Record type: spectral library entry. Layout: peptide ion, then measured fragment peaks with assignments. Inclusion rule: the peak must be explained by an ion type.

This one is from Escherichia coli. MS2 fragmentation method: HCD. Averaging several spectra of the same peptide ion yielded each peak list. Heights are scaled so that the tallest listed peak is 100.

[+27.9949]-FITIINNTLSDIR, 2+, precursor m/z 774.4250
BEGIN PEAKS
112.087,6 [imm. R-NH3]
120.081,19 [imm. F]
158.093,8 [y1-NH3]
175.119,46 [y1]
183.114,4 [LS-H2O internal]
187.145,26 [IT-CO internal]
197.129,11 [IT-H2O internal]
201.124,8 [LS internal]
215.139,13 [IT internal]
228.135,6 [IN internal]
229.094,6 [NN internal]
229.118,7 [DI internal]
261.160,15 [a2]
271.177,6 [y2-NH3]
288.203,79 [y2]
289.155,40 [b2]
330.141,4 [NNT internal]
372.192,100 [b3-H2O]
390.203,27 [b3]
403.232,6 [y3]
485.278,13 [b4-H2O]
490.265,7 [y4]
704.396,6 [y6]
818.440,11 [y7]
915.461,9 [y8-NH3]
932.480,31 [y8]
1028.545,8 [y9-NH3]
1045.565,38 [y9]
1158.656,10 [y10]
1259.701,8 [y11]
END PEAKS
Certainty: 85%
Other candidates: FIT[+27.9949]IINNTLSDIR (prob. 10%)

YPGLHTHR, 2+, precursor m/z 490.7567
BEGIN PEAKS
110.071,78 [imm. H]
112.087,12 [imm. R-NH3]
127.087,9 [PG-CO internal]
136.076,96 [imm. Y]
143.118,7 [GL-CO internal]
155.082,39 [PG internal]
157.109,4 [y1-H2O]
158.092,16 [y1-NH3]
171.113,5 [GL internal]
175.119,100 [y1]
233.128,16 [a2]
251.150,7 [LH internal]
261.124,11 [b2]
266.641,11 [y4-H2O++]
268.166,10 [PGL internal]
275.646,25 [y4++]
295.152,9 [y2-NH3]
308.172,7 [GLH internal]
312.179,16 [y2]
318.145,13 [b3]
332.189,9 [y5++]
351.694,6 [y6-H2O++]
360.699,25 [y6++]
400.220,18 [y7-H2O++]
405.225,7 [PGLH internal]
409.225,94 [y7++]
413.225,42 [y3]
550.285,57 [y4]
643.334,6 [PGLHTH internal]
663.369,16 [y5]
703.367,9 [y6-NH3]
720.390,75 [y6]
817.443,27 [y7]
END PEAKS
Certainty: 99%